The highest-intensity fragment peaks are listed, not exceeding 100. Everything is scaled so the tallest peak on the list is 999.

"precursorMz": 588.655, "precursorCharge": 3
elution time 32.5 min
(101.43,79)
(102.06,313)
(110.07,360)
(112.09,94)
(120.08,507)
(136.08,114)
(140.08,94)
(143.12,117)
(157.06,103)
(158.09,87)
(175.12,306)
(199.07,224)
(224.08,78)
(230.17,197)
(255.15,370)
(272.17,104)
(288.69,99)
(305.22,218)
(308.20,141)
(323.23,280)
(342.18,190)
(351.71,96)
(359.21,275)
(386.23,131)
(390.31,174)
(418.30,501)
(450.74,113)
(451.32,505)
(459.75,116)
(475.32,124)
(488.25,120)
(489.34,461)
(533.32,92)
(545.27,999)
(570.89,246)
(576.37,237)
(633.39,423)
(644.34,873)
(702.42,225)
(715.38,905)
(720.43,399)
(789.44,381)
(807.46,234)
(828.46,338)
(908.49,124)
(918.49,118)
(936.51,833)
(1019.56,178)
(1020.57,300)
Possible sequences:
1. [TMTpro]-LASGSSELAVGESPR (secure)
Modifications: a TMTpro tag on the N-terminus
Molecular formula: C68[13C]7H127N19[15N]2O27
Bonds covered: 14 of 14
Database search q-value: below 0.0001
Protein's organism: Mus musculus
Precursor neutral mass: 1762.943 Da
Order not shown by the fragments: none
Peaks accounted for: 175.12 = y1 | 272.17 = y2 | 359.21 = y3 | 488.25 = y4 | 545.27 = y5 | 644.34 = y6 | 715.38 = y7 | 828.46 = y8 | 418.30 = b1 | 489.34 = b2 | 576.37 = b3 | 633.39 = b4 | 720.43 = b5 | 807.46 = b6 | 936.51 = b7 | 158.09 = y1-NH3 | 255.15 = y2-NH3 | 342.18 = y3-NH3 | 702.42 = b5-H2O | 789.44 = b6-H2O | 918.49 = b7-H2O | 390.31 = a1 | 102.06 = imm(E) | 112.09 = imm(R-NH3) | 305.22 = intact tag

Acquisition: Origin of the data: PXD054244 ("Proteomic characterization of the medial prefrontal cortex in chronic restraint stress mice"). Organism: Mus musculus. The sample: material: medial prefrontal cortex. Proteins were cut into peptides with trypsin. The instrument in this experiment was Orbitrap Fusion Lumos.